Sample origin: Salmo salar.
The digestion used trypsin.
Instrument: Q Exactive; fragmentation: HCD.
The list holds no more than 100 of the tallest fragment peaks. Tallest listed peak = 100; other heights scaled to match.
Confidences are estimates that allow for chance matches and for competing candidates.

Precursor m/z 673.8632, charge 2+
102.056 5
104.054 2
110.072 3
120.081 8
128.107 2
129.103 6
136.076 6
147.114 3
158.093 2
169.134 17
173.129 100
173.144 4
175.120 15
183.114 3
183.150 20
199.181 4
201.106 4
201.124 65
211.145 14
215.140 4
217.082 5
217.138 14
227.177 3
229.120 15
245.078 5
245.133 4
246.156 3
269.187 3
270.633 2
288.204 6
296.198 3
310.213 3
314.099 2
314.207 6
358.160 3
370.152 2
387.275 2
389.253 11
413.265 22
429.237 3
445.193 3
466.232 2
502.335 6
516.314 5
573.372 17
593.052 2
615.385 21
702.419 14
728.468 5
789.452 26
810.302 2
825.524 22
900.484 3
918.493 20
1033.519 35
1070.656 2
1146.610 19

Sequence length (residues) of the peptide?
12 residues long.

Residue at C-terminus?
Arginine [R].

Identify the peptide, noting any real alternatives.
1. SLLDESEALTLR [99%]

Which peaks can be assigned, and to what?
[(102.056, "imm E"), (158.093, "y1-NH3"), (173.129, "a2"), (175.120, "y1"), (183.114, "b2-H2O"), (199.181, "internal-LL-CO"), (201.124, "b2"), (215.140, "internal-LT"), (217.082, "internal-ES"), (227.177, "internal-LL"), (229.120, "internal-LD"), (245.078, "internal-DE"), (288.204, "y2"), (296.198, "b3-H2O"), (314.207, "b3"), (358.160, "internal-LDE"), (389.253, "y3"), (429.237, "b4"), (445.193, "internal-LDES"), (502.335, "y4"), (573.372, "y5"), (702.419, "y6"), (789.452, "y7"), (900.484, "y8-H2O"), (918.493, "y8"), (1033.519, "y9"), (1146.610, "y10")]

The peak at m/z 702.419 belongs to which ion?
Peak m/z 702.419 -> y6: the last 6 residues (EALTLR), charge 1+.